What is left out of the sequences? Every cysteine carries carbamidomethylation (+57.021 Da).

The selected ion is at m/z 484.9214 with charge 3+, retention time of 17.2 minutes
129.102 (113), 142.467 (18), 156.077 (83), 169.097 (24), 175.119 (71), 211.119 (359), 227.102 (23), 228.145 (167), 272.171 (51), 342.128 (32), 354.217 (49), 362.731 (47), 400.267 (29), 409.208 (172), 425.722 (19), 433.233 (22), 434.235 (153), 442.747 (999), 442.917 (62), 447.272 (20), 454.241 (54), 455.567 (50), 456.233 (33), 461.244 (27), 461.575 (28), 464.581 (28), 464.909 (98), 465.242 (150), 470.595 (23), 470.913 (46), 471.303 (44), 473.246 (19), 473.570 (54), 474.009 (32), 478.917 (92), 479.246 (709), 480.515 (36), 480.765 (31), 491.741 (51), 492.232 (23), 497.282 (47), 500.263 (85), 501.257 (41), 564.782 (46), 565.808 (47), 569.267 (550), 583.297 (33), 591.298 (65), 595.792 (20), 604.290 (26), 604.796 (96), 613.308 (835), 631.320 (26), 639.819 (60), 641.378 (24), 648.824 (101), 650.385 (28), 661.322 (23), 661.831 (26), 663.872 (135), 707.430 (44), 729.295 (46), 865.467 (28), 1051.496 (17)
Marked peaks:
175.119,y(1)
272.171,y(2)
400.267,y(3)
471.303,y(4)
362.731,y(6)(2+)
442.747,y(7)(2+)
500.263,y(8)(2+)
564.782,y(9)(2+)
613.308,y(10)(2+)
409.208,y(10)(3+)
461.244,y(11)(3+)
228.145,b(2)
454.241,b(4)
569.267,b(5)
729.295,b(6)
591.298,b(10)(2+)
639.819,b(11)(2+)
707.430,y(6)-17
354.217,y(6)-17(2+)
434.235,y(7)-17(2+)
604.796,y(10)-17(2+)
211.119,b(2)-17
478.917,prec-18(3+)
479.246,prec-17(3+)
227.102,int PE
342.128,int PED
461.575,y(11)(3+) 13C
Possible identities:
1) ARPEDCPRAKPR	99%
Modifications: only the fixed ones
Formula: C59H101N23O18S
Theoretical neutral mass: 1451.7416 Da
Mass error: +0.6 ppm
Source protein: Protein PRRC2B (PRRC2B, Q5JSZ5)
Location: 1116-1127
Neutral mass: 1451.742 Da
Termini: one end was not made by the enzyme
Order taken from the database: P7-R8

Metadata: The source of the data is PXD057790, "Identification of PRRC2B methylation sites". Source species: Homo sapiens. Anti-HA immunoprecipitation from HEK 293T cells; S-trap digestion with chymotrypsin, reduction and alkylation, Oasis HLB cleanup; nanoAcquity nanoLC on Q Exactive Plus, DDA Top10; Proteome Discoverer search for arginine methylation. Conditions of this sample: strain: HEK 293T; extract: chymotrypsin digest. The protease used was chymotrypsin. Fragmentation used: HCD.